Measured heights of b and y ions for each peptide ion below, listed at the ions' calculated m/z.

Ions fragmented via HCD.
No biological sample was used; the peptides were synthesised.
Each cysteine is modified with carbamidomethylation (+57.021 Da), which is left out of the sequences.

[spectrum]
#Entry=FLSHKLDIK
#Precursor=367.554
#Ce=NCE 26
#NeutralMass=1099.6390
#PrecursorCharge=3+
Ion m/z	rel_int (%)	label
147.11	48	y1
260.20	100	y2
261.16	10	b2
348.19	2	b3
375.22	6	y3
377.23	22	y6++
420.75	69	y7++
477.29	39	y8++
488.31	15	y4
613.35	3	b5
616.40	24	y5
753.46	6	y6
840.49	5	y7

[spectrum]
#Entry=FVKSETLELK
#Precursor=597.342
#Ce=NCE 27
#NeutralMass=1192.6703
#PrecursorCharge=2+
Ion m/z	rel_int (%)	label
147.11	17	y1
247.14	19	b2
260.20	26	y2
375.24	3	b3
389.24	3	y3
462.27	3	b4
467.75	3	b8++
474.27	100	y8++
502.32	1	y4
523.81	16	y9++
591.31	3	b5
603.37	7	y5
692.36	2	b6
732.41	10	y6
805.45	6	b7
819.45	68	y7
934.49	16	b8
947.54	70	y8
1046.61	4	y9
1047.57	10	b9

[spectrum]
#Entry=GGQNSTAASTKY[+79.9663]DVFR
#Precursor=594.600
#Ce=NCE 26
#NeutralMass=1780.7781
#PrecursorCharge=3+
Ion m/z	rel_int (%)	label
115.05	9	b2
175.12	2	y1
243.11	12	b3
322.19	2	y2
357.15	4	b4
421.26	3	y3
444.18	3	b5
454.21	2	y6++
504.73	3	y7++
545.23	6	b6
548.25	12	y8++
583.77	18	y9++
619.28	27	y10++
669.81	38	y11++
687.31	2	b8
713.32	56	y12++
770.35	100	y13++
779.31	4	y5
834.37	2	y14++
907.41	1	y6
1095.49	2	y8
1166.52	1	y9

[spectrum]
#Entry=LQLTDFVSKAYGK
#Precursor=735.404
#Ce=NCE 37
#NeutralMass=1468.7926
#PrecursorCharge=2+
Ion m/z	rel_int (%)	label
147.11	9	y1
204.13	19	y2
242.15	100	b2
355.23	9	b3
367.20	15	y3
438.23	18	y4
558.29	7	y10++
566.33	14	y5
653.36	35	y6
718.38	2	b6
752.43	14	y7
899.50	18	y8
1014.53	13	y9
1115.57	21	y10
1228.66	18	y11

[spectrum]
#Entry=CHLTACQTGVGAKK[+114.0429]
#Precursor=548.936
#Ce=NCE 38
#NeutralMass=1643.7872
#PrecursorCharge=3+
Ion m/z	rel_int (%)	label
261.16	47	y1
292.14	5	b5++
298.10	100	b2
389.25	71	y2
411.18	56	b3
460.29	55	y3
512.23	32	b4
517.31	90	y4
583.27	57	b5
616.38	41	y5
673.40	59	y6
743.30	27	b6
774.45	18	y7
1029.42	7	b9

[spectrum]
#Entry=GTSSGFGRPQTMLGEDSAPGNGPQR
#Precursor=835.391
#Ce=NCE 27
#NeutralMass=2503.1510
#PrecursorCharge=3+
Ion m/z	rel_int (%)	label
159.08	5	b2
175.12	6	y1
363.19	29	y7++
400.23	4	y3
457.25	5	y4
604.28	8	b12++
628.32	5	y6
725.37	100	y7
750.35	13	b8
753.85	6	b15++
796.41	11	y8
829.38	52	y16++
854.88	3	b17++
883.44	17	y9
890.40	9	b18++
955.96	3	y18++
975.46	6	b10
984.47	12	y19++
998.47	12	y10
1052.97	4	b22++
1058.01	5	y20++
1076.51	3	b11
1086.52	13	y21++
1127.51	3	y11
1130.03	6	y22++
1173.55	7	y23++
1184.53	23	y12
1207.55	8	b12
1297.61	4	y13
1320.64	8	b13
1377.66	6	b14
1779.80	4	b18

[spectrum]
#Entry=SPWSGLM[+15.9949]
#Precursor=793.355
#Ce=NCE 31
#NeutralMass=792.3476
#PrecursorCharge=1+
Ion m/z	rel_int (%)	label
166.05	100	y1
185.09	35	b2
279.14	30	y2
336.16	16	y3
371.17	57	b3
423.19	66	y4
458.20	43	b4
515.22	28	b5
609.27	16	y5
628.31	32	b6
706.32	26	y6